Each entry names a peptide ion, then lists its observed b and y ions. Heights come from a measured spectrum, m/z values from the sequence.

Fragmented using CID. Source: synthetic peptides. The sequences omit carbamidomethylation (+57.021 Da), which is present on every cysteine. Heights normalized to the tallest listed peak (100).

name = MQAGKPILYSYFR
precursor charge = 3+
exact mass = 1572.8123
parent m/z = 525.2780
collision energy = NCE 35
1252.639/1% = b11+;
1243.683/1% = y10+;
1058.567/4% = y8+;
1002.544/1% = b9+;
961.514/1% = y7+;
848.430/2% = y6+;
839.481/3% = b8+;
735.346/10% = y5+;
726.397/2% = b7+;
721.893/16% = y12++;
700.358/1% = b12++;
657.864/100% = y11++;
626.823/1% = b11++;
622.345/8% = y10++;
613.313/1% = b6+;
593.835/1% = y9++;
572.283/10% = y4+;
545.292/1% = b10++;
529.787/1% = y8++;
516.260/5% = b5+;
501.776/2% = b9++;
485.251/4% = y3+;
424.719/1% = y6++;
420.244/5% = b8++;
388.165/1% = b4+;
368.177/4% = y5++;
363.702/1% = b7++;
331.143/3% = b3+;
322.187/1% = y2+;
307.160/1% = b6++;
286.645/1% = y4++;
260.106/9% = b2+;
243.129/3% = y3++;
175.119/1% = y1+
//

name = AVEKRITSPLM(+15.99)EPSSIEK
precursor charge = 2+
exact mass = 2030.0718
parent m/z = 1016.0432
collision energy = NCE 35
1884.974/1% = b17+;
1860.974/1% = y16+;
1755.931/4% = b16+;
1731.931/1% = y15+;
1642.847/2% = b15+;
1603.836/3% = y14+;
1555.815/4% = b14+;
1468.783/2% = b13+;
1447.735/7% = y13+;
1371.730/60% = b12+;
1334.651/9% = y12+;
1242.688/18% = b11+;
1233.603/21% = y11+;
1146.571/34% = y10+;
1095.652/18% = b10+;
1049.518/2% = y9+;
982.568/5% = b9+;
980.525/5% = y17++;
942.990/78% = b17++;
936.434/11% = y8+;
930.990/15% = y16++;
885.515/21% = b8+;
878.469/26% = b16++;
866.469/100% = y15++;
821.927/6% = b15++;
802.422/15% = y14++;
798.483/26% = b7+;
789.399/14% = y7+;
778.411/3% = b14++;
734.895/2% = b13++;
724.371/1% = y13++;
697.436/8% = b6+;
686.369/5% = b12++;
660.356/89% = y6+;
621.847/1% = b11++;
617.305/1% = y11++;
584.352/11% = b5+;
573.789/1% = y10++;
563.304/2% = y5+;
525.263/1% = y9++;
476.271/9% = y4+;
428.250/1% = b4+;
389.239/3% = y3+
//

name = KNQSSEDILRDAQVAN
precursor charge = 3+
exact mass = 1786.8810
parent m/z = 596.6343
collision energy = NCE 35
1357.671/1% = b12+;
1171.607/1% = b10+;
1015.505/1% = b9+;
999.558/1% = y9+;
902.421/1% = b8+;
886.474/1% = y8+;
830.400/4% = y15++;
828.421/85% = b15++;
792.902/65% = b14++;
789.337/2% = b7+;
773.390/2% = y7+;
773.379/2% = y14++;
743.368/100% = b13++;
709.350/1% = y13++;
679.339/26% = b12++;
674.310/1% = b6+;
643.820/8% = b11++;
622.318/1% = y11++;
617.289/1% = y6+;
586.307/5% = b10++;
557.796/1% = y10++;
545.268/1% = b5+;
508.256/3% = b9++;
502.262/1% = y5+;
500.283/2% = y9++;
458.236/1% = b4+;
451.714/3% = b8++;
443.741/1% = y8++;
431.225/2% = y4+;
395.172/1% = b7++;
387.199/1% = y7++;
371.204/1% = b3+;
303.166/2% = y3+;
273.138/1% = b5++;
243.145/1% = b2+;
204.098/2% = y2+;
186.106/1% = b3++
//

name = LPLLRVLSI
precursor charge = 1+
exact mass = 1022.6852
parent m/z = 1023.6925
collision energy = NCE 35
910.608/100% = y8+;
892.598/16% = b8+;
813.556/4% = y7+;
805.566/10% = b7+;
700.472/4% = y6+;
692.482/6% = b6+;
593.413/19% = b5+;
587.388/3% = y5+;
437.312/3% = b4+;
431.286/1% = y4+;
332.218/1% = y3+;
324.228/4% = b3+
//

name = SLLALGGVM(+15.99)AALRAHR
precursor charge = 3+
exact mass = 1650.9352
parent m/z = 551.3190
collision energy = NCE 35
1000.550/1% = b11+;
941.510/1% = y8+;
929.512/2% = b10+;
858.475/2% = b9+;
794.474/1% = y7+;
739.419/2% = b15++;
726.417/65% = y14++;
723.437/1% = y6+;
711.440/28% = b8+;
670.890/9% = b14++;
669.875/54% = y13++;
652.400/5% = y5+;
635.371/5% = b13++;
634.356/51% = y12++;
612.372/3% = b7+;
577.814/100% = y11++;
555.350/1% = b6+;
520.793/15% = y9++;
498.329/24% = b5+;
471.259/10% = y8++;
385.245/13% = b4+;
383.215/2% = y3+;
326.704/3% = y5++;
314.207/9% = b3+;
312.178/1% = y2+;
270.162/2% = y4++;
201.123/7% = b2+;
175.119/3% = y1+
//

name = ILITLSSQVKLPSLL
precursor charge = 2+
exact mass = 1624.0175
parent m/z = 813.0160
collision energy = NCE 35
1511.941/1% = y14+;
1493.930/1% = b14+;
1398.857/1% = y13+;
1380.846/4% = b13+;
1293.814/1% = b12+;
1285.773/4% = y12+;
1196.761/100% = b11+;
1184.725/3% = y11+;
1083.677/13% = b10+;
1071.641/20% = y10+;
984.609/12% = y9+;
955.582/26% = b9+;
897.577/5% = y8+;
856.514/9% = b8+;
769.518/22% = y7+;
747.469/18% = b14++;
728.455/2% = b7+;
699.932/4% = y13++;
690.927/16% = b13++;
670.450/33% = y6+;
647.411/3% = b12++;
643.390/3% = y12++;
641.423/3% = b6+;
598.884/3% = b11++;
554.391/5% = b5+;
542.355/14% = y5+;
542.342/14% = b10++;
536.324/4% = y10++;
449.292/1% = y8++;
441.307/4% = b4+;
429.271/49% = y4+;
385.263/1% = y7++;
340.259/1% = b3+;
332.218/1% = y3+;
245.186/1% = y2+;
227.175/1% = b2+
//

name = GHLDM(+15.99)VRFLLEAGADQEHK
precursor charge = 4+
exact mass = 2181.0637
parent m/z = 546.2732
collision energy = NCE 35
1526.778/1% = b14+;
1327.683/1% = b11+;
1198.640/1% = b10+;
1097.522/1% = y10+;
1085.556/2% = b9+;
1018.486/1% = b18++;
994.499/2% = y17++;
984.438/3% = y9+;
972.472/1% = b8+;
949.957/5% = b17++;
937.957/2% = y16++;
885.436/3% = b16++;
880.443/2% = y15++;
855.396/13% = y8+;
825.404/3% = b7+;
821.406/12% = b15++;
784.358/25% = y7+;
763.893/9% = b14++;
757.392/2% = y13++;
728.374/52% = b13++;
727.337/14% = y6+;
709.021/12% = y18+++;
699.864/33% = b12++;
679.341/26% = y12++;
679.327/26% = b18+++;
669.302/5% = b6+;
664.345/84% = b11++;
663.335/100% = y17+++;
656.300/36% = y5+;
633.640/8% = b17+++;
625.640/28% = y16+++;
599.824/30% = b10++;
590.626/6% = b16+++;
587.298/12% = y15+++;
570.234/5% = b5+;
541.273/2% = y4+;
505.263/6% = y13+++;
492.723/7% = y9++;
486.740/11% = b8++;
485.919/6% = b13+++;
466.911/11% = b12+++;
453.230/7% = y12+++;
443.232/6% = b11+++;
428.201/31% = y8++;
423.199/7% = b4+;
413.214/8% = y3+;
413.205/8% = b7++;
404.207/4% = y11+++;
400.218/7% = b10+++;
392.683/25% = y7++;
364.172/10% = y6++;
362.524/5% = b9+++;
335.155/2% = b6++;
328.818/13% = y9+++;
328.654/13% = y5++;
308.172/8% = b3+;
285.803/3% = y8+++;
284.172/7% = y2+;
275.806/3% = b7+++;
271.140/5% = y4++;
262.124/12% = y7+++;
243.117/6% = y6+++;
219.438/2% = y5+++;
212.103/2% = b4++;
207.111/1% = y3++;
195.088/15% = b2+;
181.096/1% = y4+++
//

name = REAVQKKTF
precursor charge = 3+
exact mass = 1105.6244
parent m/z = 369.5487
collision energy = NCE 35
840.505/1% = b7+;
821.488/1% = y7+;
750.451/1% = y6+;
712.410/17% = b6+;
651.382/15% = y5+;
584.315/15% = b5+;
523.324/56% = y4+;
475.769/1% = y8++;
471.280/66% = b8++;
456.257/80% = b4+;
420.756/50% = b7++;
411.248/28% = y7++;
395.229/17% = y3+;
357.188/100% = b3+;
356.709/2% = b6++;
326.195/11% = y5++;
292.661/2% = b5++;
286.151/23% = b2+;
267.134/13% = y2+;
262.166/2% = y4++;
228.632/4% = b4++;
179.098/1% = b3++;
166.086/27% = y1+
//

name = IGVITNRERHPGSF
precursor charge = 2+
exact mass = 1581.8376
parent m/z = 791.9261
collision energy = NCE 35
1313.671/1% = y11+;
1200.587/1% = y10+;
1176.660/2% = b10+;
1099.539/3% = y9+;
1039.601/39% = b9+;
985.496/2% = y8+;
883.500/53% = b8+;
829.395/11% = y7+;
754.457/24% = b7+;
735.384/7% = y13++;
709.387/39% = b13++;
706.873/4% = y12++;
700.353/100% = y6+;
665.871/18% = b12++;
657.339/12% = y11++;
637.360/3% = b11++;
598.356/3% = b6+;
588.833/34% = b10++;
550.273/5% = y9++;
544.251/16% = y5+;
520.304/25% = b9++;
493.252/5% = y8++;
484.313/3% = b5+;
442.253/4% = b8++;
415.201/1% = y7++;
407.193/38% = y4+;
383.265/3% = b4+;
377.732/1% = b7++;
310.140/3% = y3+;
270.181/5% = b3+;
253.118/3% = y2+
//

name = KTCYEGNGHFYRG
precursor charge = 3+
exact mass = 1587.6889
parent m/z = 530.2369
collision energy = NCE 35
1359.553/1% = y11+;
1199.523/3% = y10+;
1194.500/1% = b10+;
1047.431/1% = b9+;
1036.459/4% = y9+;
910.372/4% = b8+;
907.417/6% = y8+;
853.351/1% = b7+;
850.395/2% = y7+;
757.336/3% = b12++;
739.308/2% = b6+;
736.353/10% = y6+;
730.804/100% = y12++;
682.286/9% = b5+;
680.280/21% = y11++;
679.331/7% = y5+;
679.285/7% = b11++;
600.265/10% = y10++;
597.753/2% = b10++;
553.244/2% = b4+;
542.272/36% = y4+;
524.219/1% = b9++;
518.733/31% = y9++;
455.690/2% = b8++;
454.212/18% = y8++;
427.179/1% = b7++;
425.701/3% = y7++;
395.204/13% = y3+;
390.181/1% = b3+;
370.158/1% = b6++;
368.680/7% = y6++;
340.169/10% = y5++;
277.126/1% = b4++;
232.140/2% = y2+;
230.150/1% = b2+;
198.106/1% = y3++
//

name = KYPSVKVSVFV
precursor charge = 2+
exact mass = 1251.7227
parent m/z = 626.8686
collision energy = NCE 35
1135.651/1% = b10+;
1124.635/20% = y10+;
988.583/11% = b9+;
961.572/100% = y9+;
889.514/2% = b8+;
864.519/5% = y8+;
802.482/4% = b7+;
777.487/2% = y7+;
703.414/3% = b6+;
678.419/5% = y6+;
575.319/10% = b5+;
568.329/18% = b10++;
562.821/40% = y10++;
550.324/4% = y5+;
494.795/3% = b9++;
481.289/17% = y9++;
476.250/1% = b4+;
451.255/1% = y4+;
445.261/1% = b8++;
389.247/1% = y7++;
389.218/1% = b3+;
364.223/1% = y3+;
352.211/1% = b6++;
292.166/23% = b2+;
288.163/1% = b5++;
265.155/9% = y2+
//

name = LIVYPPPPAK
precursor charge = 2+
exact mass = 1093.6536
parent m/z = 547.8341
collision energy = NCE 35
981.577/1% = y9+;
948.555/1% = b9+;
877.518/1% = b8+;
868.493/63% = y8+;
780.465/1% = b7+;
769.424/41% = y7+;
683.413/1% = b6+;
606.361/100% = y6+;
586.360/3% = b5+;
509.308/5% = y5+;
491.292/2% = y9++;
489.307/40% = b4+;
434.750/13% = y8++;
412.255/1% = y4+;
385.216/3% = y7++;
326.244/21% = b3+;
315.203/1% = y3+;
303.684/15% = y6++;
255.158/1% = y5++;
227.175/23% = b2+;
218.150/1% = y2+
//

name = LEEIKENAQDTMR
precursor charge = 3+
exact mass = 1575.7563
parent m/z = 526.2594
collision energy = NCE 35
1092.510/1% = y9+;
1055.537/1% = b9+;
964.415/1% = y8+;
927.478/2% = b8+;
856.441/1% = b7+;
835.373/1% = y7+;
742.398/1% = b6+;
732.343/34% = y12++;
721.330/2% = y6+;
701.830/1% = b12++;
667.822/100% = y11++;
650.293/14% = y5+;
636.309/1% = b11++;
613.356/1% = b5+;
603.301/26% = y10++;
585.786/3% = b10++;
546.759/11% = y9++;
522.234/3% = y4+;
485.261/6% = b4+;
482.711/2% = y8++;
464.243/2% = b8++;
428.724/1% = b7++;
418.190/2% = y7++;
407.207/11% = y3+;
372.177/7% = b3+;
361.169/1% = y6++;
325.650/3% = y5++;
307.181/1% = b5++;
306.159/2% = y2+;
243.134/23% = b2+;
204.107/1% = y3++;
175.119/2% = y1+
//